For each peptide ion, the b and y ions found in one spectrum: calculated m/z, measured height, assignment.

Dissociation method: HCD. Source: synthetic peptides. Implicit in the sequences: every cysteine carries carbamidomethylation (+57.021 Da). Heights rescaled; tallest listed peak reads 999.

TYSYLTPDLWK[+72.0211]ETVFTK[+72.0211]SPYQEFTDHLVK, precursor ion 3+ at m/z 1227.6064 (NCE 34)
147.113 196 y1
265.118 999 b2
352.150 646 b3
359.265 118 y3
430.237 210 y7++
496.324 676 y4
611.351 148 y5
628.298 97 b5
688.846 90 y11++
729.345 111 b6
832.420 72 y13++
859.467 170 y7
988.510 163 y8
1116.568 174 y9
1279.632 174 y10
1376.684 881 y11
1463.717 777 y12
1663.833 263 y13
1764.880 144 y14
1767.853 90 b28++
1911.949 385 y15

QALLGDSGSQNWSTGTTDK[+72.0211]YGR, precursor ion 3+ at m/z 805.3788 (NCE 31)
175.119 664 y1
200.103 629 b2
232.140 392 y2
313.187 588 b3
355.677 29 y5++
395.204 370 y3
406.201 79 y6++
426.271 89 b4
456.725 76 y7++
483.293 18 b5
485.235 44 y8++
535.759 73 y9++
595.320 607 y4
598.320 70 b6
672.315 41 y11++
685.352 19 b7
710.347 356 y5
742.373 201 b8
811.394 431 y6
829.405 47 b9
865.392 21 y15++
912.442 571 y7
957.464 113 b10
969.464 657 y8
1070.511 980 y9
1071.506 590 b11
1120.509 20 b21++
1143.535 50 y21++
1157.543 999 y10
1257.586 14 b12
1343.623 198 y11
1344.618 69 b13
1445.666 26 b14
1457.666 114 y12
1502.687 20 b15
1603.735 54 b16

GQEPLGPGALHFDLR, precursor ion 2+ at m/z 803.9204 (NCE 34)
175.119 404 y1
186.087 533 b2
288.203 999 y2
315.130 207 b3
403.230 93 y3
412.183 31 b4
513.280 179 y9++
525.267 29 b5
541.791 369 y10++
550.298 159 y4
582.288 47 b6
598.333 62 y11++
646.859 305 y12++
687.357 236 y5
800.441 157 y6
871.478 58 y7
928.500 176 y8
1025.553 763 y9
1082.574 814 y10
1195.658 217 y11
1292.711 630 y12
1319.638 61 b13
1421.754 51 y13

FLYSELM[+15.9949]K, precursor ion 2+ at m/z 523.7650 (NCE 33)
147.113 249 y1
261.160 377 b2
294.148 339 y2
393.689 38 y6++
407.232 206 y3
536.275 88 y4
623.307 500 y5
786.370 999 y6
899.454 197 y7

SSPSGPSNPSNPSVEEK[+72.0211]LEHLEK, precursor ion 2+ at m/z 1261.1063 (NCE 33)
276.155 138 y2
526.298 385 y4
655.341 223 y5
904.457 184 y15++
1174.074 297 y21++
1226.626 264 y9
1509.780 999 y12
1807.907 342 y15

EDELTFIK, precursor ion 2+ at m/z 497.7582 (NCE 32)
147.113 755 y1
245.077 179 b2
254.660 20 y4++
260.197 550 y2
374.119 47 b3
407.265 490 y3
433.237 12 y7++
508.313 999 y4
588.251 44 b5
621.397 368 y5
750.440 283 y6
865.467 104 y7

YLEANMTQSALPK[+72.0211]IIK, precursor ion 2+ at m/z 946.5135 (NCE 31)
147.113 194 y1
260.197 131 y2
277.155 417 b2
373.281 185 y3
406.197 156 b3
477.234 972 b4
573.397 24 y4
591.277 101 b5
670.450 999 y5
722.318 80 b6
760.377 12 b13++
783.534 174 y6
823.365 31 b7
854.571 172 y7
941.603 406 y8
951.424 8 b8
1069.662 133 y9
1109.493 6 b10
1170.709 205 y10
1301.750 180 y11
1415.793 130 y12
1486.830 29 y13
1519.746 10 b13
1615.872 11 y14

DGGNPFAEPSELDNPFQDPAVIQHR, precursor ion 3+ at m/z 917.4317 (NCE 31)
173.056 163 b2
175.119 243 y1
220.622 6 y3++
230.077 253 b3
312.178 121 y2
326.698 4 y5++
344.120 290 b4
410.743 210 y7++
440.236 250 y3
441.173 40 b5
468.257 10 y8++
532.286 58 y9++
553.320 338 y4
588.241 84 b6
605.820 20 y10++
652.389 111 y5
654.346 108 y11++
659.278 62 b7
711.368 71 y12++
723.426 48 y6
768.881 7 y13++
788.321 145 b8
820.479 999 y7
825.423 3 y14++
889.945 2 y15++
933.461 14 y16++
935.506 250 y8
981.987 389 y17++
1046.508 120 y18++
1063.564 175 y9
1082.027 25 y19++
1204.088 141 y21++
1210.633 83 y10
1214.532 9 b12
1307.686 209 y11
1329.559 3 b13
1421.728 68 y12
1443.602 7 b14
1536.755 13 y13
1649.839 14 y14
1815.782 4 b17
1865.914 4 y16
1962.967 12 y17

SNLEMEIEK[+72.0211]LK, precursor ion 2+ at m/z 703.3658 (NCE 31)
147.113 507 y1
202.082 999 b2
260.197 51 y2
315.166 237 b3
444.209 73 b4
460.313 144 y3
573.771 37 b9++
575.249 87 b5
589.356 93 y4
702.440 474 y5
704.292 21 b6
831.482 262 y6
962.523 264 y7
1091.565 397 y8
1204.649 154 y9

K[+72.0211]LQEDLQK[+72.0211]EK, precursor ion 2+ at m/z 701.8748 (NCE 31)
147.113 614 y1
276.155 154 y2
314.207 210 b2
400.213 14 b6++
442.266 22 b3
476.271 590 y3
571.309 157 b4
604.330 474 y4
686.336 183 b5
717.414 380 y5
832.441 999 y6
1089.542 23 y8

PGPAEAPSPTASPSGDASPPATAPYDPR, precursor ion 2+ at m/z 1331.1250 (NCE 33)
155.081 25 b2
175.119 98 y1
272.172 999 y2
323.171 86 b4
452.214 85 b5
523.251 118 b6
647.315 64 y5
707.336 34 b8
1063.505 35 b12
1084.542 81 y10
1242.611 60 y12

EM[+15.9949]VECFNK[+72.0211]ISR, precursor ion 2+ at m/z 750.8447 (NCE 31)
175.119 544 y1
262.151 999 y2
277.085 956 b2
375.235 556 y3
505.196 117 b4
575.351 296 y4
689.394 901 y5
836.462 897 y6
996.493 10 y7
1125.536 20 y8
1224.604 7 y9

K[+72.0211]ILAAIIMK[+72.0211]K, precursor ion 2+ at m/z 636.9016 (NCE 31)
147.113 200 y1
314.207 536 b2
347.229 336 y2
398.271 5 b7++
427.292 232 b3
478.269 270 y3
498.329 79 b4
569.366 77 b5
591.353 273 y4
682.450 61 b6
704.438 136 y5
775.475 219 y6
846.512 292 y7
926.574 7 b8
959.596 999 y8
1072.680 118 y9